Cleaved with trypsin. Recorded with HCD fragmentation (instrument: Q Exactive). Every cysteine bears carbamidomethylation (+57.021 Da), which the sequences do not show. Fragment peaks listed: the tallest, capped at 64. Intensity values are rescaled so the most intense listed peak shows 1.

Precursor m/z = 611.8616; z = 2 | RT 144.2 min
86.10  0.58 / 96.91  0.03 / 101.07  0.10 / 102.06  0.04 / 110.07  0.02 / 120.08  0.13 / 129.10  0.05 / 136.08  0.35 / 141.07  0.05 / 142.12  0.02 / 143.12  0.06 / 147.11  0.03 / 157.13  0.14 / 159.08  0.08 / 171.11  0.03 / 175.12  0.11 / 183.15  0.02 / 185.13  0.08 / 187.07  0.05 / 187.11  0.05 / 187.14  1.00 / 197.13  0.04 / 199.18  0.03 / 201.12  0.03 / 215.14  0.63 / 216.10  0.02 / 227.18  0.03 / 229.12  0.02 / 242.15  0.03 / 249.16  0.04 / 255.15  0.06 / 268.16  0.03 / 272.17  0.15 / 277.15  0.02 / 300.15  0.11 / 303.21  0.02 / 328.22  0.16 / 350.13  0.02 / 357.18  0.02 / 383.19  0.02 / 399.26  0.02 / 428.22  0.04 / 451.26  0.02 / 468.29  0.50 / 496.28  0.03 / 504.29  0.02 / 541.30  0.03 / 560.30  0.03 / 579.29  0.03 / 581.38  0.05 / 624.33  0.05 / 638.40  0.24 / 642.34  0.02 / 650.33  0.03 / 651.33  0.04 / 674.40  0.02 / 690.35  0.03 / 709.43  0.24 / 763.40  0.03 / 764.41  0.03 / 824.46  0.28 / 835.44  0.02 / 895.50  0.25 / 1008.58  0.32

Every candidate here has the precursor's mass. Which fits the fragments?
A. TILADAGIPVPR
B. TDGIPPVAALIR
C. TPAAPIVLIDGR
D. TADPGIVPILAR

A - TILADAGIPVPR. How many b and y ions match? 13 for A, 1 for B, 1 for C and 1 for D.

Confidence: very strong, 99%
Identified fragments: y1 (175.12); y2 (272.17); y4 (468.29); y5 (581.38); y6 (638.40); y7 (709.43); y8 (824.46); y9 (895.50); y10 (1008.58); b2 (215.14); b3 (328.22); b4 (399.26); b7 (642.34); y2-NH3 (255.15); y4-NH3 (451.26); b2-H2O (197.13); b5-H2O (496.28); b7-H2O (624.33); a2 (187.14); internal-GI-CO (143.12); internal-LA-CO (157.13); internal-AD-CO (159.08); internal-GI (171.11); internal-LA (185.13); internal-AD (187.07); internal-IL-CO (199.18); internal-IL (227.18); internal-AGI (242.15); internal-GIP (268.16); internal-LAD (300.15); internal-DAGI (357.18); imm. L/I (86.10)